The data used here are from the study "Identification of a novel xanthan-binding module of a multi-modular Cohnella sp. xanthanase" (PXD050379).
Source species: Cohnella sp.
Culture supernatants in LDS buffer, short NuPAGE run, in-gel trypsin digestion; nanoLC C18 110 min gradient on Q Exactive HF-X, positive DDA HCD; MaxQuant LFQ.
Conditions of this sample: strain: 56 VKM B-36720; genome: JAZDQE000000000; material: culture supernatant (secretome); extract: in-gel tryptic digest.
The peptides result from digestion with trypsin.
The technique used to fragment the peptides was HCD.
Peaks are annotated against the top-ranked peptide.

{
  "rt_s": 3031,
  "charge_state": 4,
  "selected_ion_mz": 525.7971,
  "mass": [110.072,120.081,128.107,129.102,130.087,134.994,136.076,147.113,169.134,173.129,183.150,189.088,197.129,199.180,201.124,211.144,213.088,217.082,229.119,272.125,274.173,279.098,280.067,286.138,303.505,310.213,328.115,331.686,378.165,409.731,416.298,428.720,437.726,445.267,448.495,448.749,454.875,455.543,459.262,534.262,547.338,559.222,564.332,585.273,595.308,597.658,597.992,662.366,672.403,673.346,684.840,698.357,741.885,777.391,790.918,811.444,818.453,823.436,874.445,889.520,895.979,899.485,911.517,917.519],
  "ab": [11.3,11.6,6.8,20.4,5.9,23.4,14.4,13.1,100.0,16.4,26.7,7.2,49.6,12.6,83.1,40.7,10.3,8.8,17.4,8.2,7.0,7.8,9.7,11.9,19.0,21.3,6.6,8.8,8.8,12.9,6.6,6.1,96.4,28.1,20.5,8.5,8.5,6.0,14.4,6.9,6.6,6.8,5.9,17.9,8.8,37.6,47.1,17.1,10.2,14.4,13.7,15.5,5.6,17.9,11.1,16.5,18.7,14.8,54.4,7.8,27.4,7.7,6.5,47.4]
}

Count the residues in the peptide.
It has 20 residues.

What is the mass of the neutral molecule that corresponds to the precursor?
2099.159 Da, found by subtracting 1.00728 from the m/z and multiplying the difference by 4.

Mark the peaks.
y1 +K 147.113, y3 +IR 416.298, y4 +M 547.338, y4++ 274.173, y5 +D 662.366, y5++ 331.686, y6 +D 777.391, y7 +P 874.445, y7++ 437.726, y13++ 684.840, y15++ +VL 790.918, y17++ +PI 895.979, y17+++ 597.658, y17++++ 448.495, b2 +IP 211.144, b3 +V 310.213, b12++ 564.332, b18++ 899.485, y1-H2O 129.102, y1-NH3 130.087, y7-H2O++ 428.720, a2 183.150, internal PDD 328.115, H immonium 110.072, y17++++ M+1 448.749, y17+++ M+1 597.992

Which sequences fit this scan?
IPVPIVLHGGSGVPDDMIRK, 0.99